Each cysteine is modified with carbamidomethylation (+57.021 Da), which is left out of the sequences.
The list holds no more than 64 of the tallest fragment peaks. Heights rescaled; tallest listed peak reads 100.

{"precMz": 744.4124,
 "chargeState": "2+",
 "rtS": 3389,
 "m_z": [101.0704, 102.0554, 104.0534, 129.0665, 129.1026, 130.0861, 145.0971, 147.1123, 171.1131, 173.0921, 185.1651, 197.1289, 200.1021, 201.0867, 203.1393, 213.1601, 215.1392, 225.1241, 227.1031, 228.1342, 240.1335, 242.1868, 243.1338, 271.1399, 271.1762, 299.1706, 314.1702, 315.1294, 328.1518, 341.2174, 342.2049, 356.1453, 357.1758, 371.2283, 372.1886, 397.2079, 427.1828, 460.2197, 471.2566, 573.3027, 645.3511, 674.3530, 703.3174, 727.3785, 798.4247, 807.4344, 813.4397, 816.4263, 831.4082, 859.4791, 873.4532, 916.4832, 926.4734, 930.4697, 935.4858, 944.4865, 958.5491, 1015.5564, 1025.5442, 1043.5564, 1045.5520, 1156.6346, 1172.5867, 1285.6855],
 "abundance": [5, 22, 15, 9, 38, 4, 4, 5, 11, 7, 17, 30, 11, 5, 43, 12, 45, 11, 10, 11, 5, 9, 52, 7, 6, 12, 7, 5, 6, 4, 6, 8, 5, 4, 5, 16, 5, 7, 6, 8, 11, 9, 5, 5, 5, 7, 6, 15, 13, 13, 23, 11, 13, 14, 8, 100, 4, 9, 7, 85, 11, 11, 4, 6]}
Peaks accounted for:
101.0704 → internal AG-CO
102.0554 → imm E
104.0534 → imm M
129.0665 → internal AG
145.0971 → internal TA-CO
171.1131 → internal AV
173.0921 → internal TA
185.1651 → internal VI-CO
200.1021 → internal AAG
201.0867 → internal EA
203.1393 → y2
213.1601 → internal VI
215.1392 → internal IE-CO
225.1241 → internal IE-H2O
228.1342 → internal GAV
242.1868 → b2
243.1338 → internal IE
271.1399 → internal AAGA
299.1706 → internal AGAV
314.1702 → y3-H2O
341.2174 → internal GAVI
342.2049 → internal VIE
371.2283 → b3
460.2197 → internal KEAM
573.3027 → b5
674.3530 → b6
727.3785 → b7-H2O
798.4247 → b8-H2O
816.4263 → b8
873.4532 → b9
926.4734 → b10-H2O
944.4865 → b10
1015.5564 → a11
1025.5442 → b11-H2O
1043.5564 → b11
1156.6346 → b12
1285.6855 → b13
Hits: {"IKEAMTAAGAVIEIA": "99%"}
Mods: none | Chemical formula: C65H114N16O21S | Explained intensity: 71% | Bonds covered: 10 of 14 | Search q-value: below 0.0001 | Protein match: Large ribosomal subunit protein bL12 (rplL, A0A0B7GZL7) | Position in protein: 115-129 | Observed mass: 1486.810 Da

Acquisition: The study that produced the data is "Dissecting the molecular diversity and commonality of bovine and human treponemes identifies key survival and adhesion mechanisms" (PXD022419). Recorded for this sample: material: cell pellet. enzyme=trypsin. The mass spectrometer was Q Exactive.